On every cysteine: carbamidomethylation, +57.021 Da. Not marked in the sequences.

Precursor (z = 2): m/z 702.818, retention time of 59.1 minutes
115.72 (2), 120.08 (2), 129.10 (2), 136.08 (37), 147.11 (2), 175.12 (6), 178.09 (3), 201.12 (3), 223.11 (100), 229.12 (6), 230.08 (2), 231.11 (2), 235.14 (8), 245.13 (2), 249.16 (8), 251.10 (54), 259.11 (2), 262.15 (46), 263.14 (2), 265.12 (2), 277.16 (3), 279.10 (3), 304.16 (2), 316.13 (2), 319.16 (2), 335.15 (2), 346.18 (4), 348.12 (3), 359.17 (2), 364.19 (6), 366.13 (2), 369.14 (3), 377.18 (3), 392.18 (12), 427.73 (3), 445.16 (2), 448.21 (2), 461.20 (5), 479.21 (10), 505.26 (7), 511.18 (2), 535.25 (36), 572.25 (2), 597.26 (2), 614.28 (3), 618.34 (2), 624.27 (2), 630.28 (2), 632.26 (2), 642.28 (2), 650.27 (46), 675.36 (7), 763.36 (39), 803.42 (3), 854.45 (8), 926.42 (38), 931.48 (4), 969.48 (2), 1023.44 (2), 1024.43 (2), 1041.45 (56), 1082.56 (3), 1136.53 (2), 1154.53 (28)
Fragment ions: 136.08 immonium Y, 175.12 y1, 201.12 internal-LD-28, 223.11 a2, 229.12 internal-LD, 245.13 y2-17, 249.16 internal-YL-28, 251.10 b2, 262.15 y2, 277.16 internal-YL, 279.10 internal-DY, 346.18 b3-18, 359.17 y3-18, 364.19 b3, 377.18 y3, 392.18 internal-YLD, 448.21 y4, 461.20 b4-18, 479.21 b4, 535.25 y5, 614.28 a5, 624.27 b5-18, 632.26 y6-18, 642.28 b5, 650.27 y6, 763.36 y7, 926.42 y8, 1023.44 y9-18, 1024.43 y9-17, 1041.45 y9, 1136.53 y10-18, 1154.53 y10
Plausible peptides: {"SYLDYIDSADSR": "99%"}
Mods: none | Formula: C60H89N15O24 | Theoretical neutral mass: 1403.6205 Da | Matched intensity: 86% | Bonds covered: 10 of 11 | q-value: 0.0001 | Neutral mass: 1403.621 Da

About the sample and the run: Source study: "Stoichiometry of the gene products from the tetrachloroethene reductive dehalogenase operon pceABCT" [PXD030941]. organism=Dehalobacter restrictus. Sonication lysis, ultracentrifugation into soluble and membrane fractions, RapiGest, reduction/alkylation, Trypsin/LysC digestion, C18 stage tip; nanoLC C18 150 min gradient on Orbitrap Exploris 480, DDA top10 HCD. The peptides come from proteins digested with trypsin. MS/MS on Orbitrap Exploris 480, fragmentation by HCD.